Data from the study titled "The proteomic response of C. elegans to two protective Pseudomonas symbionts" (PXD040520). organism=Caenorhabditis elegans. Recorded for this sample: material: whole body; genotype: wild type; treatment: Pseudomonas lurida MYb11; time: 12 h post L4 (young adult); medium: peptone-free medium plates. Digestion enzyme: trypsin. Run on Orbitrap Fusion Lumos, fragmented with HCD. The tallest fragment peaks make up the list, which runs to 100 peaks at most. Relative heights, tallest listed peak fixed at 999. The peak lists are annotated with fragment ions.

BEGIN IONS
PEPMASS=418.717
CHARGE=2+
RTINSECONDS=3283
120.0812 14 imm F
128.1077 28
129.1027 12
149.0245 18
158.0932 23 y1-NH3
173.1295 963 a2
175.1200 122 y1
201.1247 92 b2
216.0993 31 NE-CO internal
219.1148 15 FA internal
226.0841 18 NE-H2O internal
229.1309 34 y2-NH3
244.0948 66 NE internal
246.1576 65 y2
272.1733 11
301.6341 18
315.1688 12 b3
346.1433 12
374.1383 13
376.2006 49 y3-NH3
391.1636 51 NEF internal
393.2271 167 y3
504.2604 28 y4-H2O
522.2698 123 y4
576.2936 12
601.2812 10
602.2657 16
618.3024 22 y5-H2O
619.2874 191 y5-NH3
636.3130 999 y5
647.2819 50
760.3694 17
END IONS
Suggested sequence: SINEFAR
Est. probability: 99%
Modifications: none
Explained intensity: 93%
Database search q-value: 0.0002